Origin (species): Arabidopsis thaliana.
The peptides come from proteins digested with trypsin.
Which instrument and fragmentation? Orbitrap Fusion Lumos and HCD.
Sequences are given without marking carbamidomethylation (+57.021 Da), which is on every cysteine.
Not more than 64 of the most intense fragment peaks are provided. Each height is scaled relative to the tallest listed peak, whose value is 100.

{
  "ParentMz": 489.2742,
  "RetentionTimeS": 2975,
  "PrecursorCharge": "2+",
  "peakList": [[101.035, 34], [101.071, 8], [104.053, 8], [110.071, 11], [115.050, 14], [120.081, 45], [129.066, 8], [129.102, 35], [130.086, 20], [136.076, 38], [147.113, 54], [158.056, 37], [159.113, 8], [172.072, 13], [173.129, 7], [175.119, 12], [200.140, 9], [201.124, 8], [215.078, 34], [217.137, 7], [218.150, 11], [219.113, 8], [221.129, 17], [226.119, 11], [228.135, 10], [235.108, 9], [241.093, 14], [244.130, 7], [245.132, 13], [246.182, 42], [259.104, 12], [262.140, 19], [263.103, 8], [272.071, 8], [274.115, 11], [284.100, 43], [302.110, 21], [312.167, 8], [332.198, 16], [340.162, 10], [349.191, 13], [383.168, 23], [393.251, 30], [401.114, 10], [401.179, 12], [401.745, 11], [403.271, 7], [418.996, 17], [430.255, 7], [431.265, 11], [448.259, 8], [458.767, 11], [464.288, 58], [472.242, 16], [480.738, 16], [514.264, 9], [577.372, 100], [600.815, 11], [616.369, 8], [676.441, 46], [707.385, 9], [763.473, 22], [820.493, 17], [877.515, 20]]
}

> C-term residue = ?
Lysine (K)

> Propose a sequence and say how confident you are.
{"[Carbamyl]-GGGSVIAFVK": 0.90}

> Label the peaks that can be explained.
b(1) (101.035) | int GG (115.050) | Imm-F (120.081) | y(1)-H2O (129.102) | y(1)-NH3 (130.086) | y(1) (147.113) | b(2) (158.056) | b(3) (215.078) | int AF (219.113) | int GSV-H2O (226.119) | int GSV (244.130) | y(2) (246.182) | a(4) (274.115) | b(4)-H2O (284.100) | b(4) (302.110) | int IAF (332.198) | b(5)-H2O (383.168) | y(3) (393.251) | b(5) (401.179) | y(8)-H2O 2+ (401.745) | y(9)-H2O 2+ (430.255) | int VIAF (431.265) | y(4) (464.288) | b(6) (514.264) | y(5) (577.372) | y(6) (676.441) | y(7) (763.473) | y(8) (820.493) | y(9) (877.515)

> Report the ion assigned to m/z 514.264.
The peak at m/z 514.264 comes from b(6), that is, the first 6 residues (GGGSVI), charge 1+.

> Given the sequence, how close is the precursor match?
-0.3 ppm, based on a calculated m/z of 489.2744.

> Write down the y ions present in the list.
y1, y2, y3, y4, y5, y6, y7, y8 and y9.